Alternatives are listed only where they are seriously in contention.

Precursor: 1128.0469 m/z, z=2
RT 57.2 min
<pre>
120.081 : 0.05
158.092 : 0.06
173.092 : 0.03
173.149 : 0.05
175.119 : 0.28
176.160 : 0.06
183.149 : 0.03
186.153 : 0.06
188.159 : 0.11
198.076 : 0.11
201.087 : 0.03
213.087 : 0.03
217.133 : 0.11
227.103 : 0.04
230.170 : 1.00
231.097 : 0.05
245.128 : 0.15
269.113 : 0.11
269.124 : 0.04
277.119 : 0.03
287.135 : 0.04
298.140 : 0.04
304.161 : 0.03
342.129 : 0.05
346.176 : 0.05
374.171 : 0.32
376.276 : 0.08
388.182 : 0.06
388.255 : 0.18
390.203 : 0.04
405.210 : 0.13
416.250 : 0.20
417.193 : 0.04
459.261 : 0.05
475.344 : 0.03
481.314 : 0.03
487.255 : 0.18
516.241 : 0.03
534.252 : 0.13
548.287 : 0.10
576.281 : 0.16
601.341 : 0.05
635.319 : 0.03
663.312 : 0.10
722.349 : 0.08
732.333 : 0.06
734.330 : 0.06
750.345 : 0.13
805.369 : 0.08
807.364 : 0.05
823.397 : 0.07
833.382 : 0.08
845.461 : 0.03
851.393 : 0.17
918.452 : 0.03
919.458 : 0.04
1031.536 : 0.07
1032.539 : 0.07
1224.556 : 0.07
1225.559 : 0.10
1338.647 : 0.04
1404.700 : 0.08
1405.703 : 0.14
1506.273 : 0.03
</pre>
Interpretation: [TMT6plex]-WC[Carbamidomethyl]SSTPFELIAAEETER 0.99
Mods: a TMT 6/10/11-plex tag on the N-terminus and carbamidomethylation on C2
Chemical formula: C96[13C]4H152N23[15N]O33S
Theoretical neutral mass: 2254.0779 Da
Explained intensity: 72%
Bond coverage: 13 of 16
Measured neutral mass: 2254.079 Da
Stretches of unproven order: P6-E8, A12-E13
Matched peaks: 120.081: immonium F, 158.092: y1-NH3+, 175.119: y1+, 230.170: intact tag, 287.135: y2-NH3+, 304.161: y2+, 346.176: TPF internal, 374.171: PFE internal, 388.182: y3-NH3+, 388.255: a1+, 390.203: FEL internal, 405.210: y3+, 416.250: b1+, 487.255: PFEL internal, 516.241: y4-H2O+, 534.252: y4+, 548.287: a2+, 576.281: b2+, 635.319: a3+, 663.312: b3+, 722.349: a4+, 732.333: b4-H2O+, 734.330: y6+, 750.345: b4+, 805.369: y7+, 823.397: a5+, 833.382: b5-H2O+, 851.393: b5+, 918.452: y8+, 919.458: y8+ 13C, 1031.536: y9+, 1032.539: y9+ 13C, 1224.556: b8+, 1225.559: b8+ 13C, 1404.700: y12+

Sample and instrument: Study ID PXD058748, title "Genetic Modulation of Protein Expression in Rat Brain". Sample: Rattus norvegicus. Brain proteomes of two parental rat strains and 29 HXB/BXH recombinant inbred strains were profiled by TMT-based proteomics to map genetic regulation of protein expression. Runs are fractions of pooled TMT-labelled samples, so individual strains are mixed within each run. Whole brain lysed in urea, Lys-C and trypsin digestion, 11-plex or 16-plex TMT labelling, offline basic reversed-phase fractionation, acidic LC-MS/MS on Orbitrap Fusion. Sample conditions: material: whole brain. The proteins had been digested by trypsin. MS/MS on Orbitrap Fusion, fragmentation by HCD.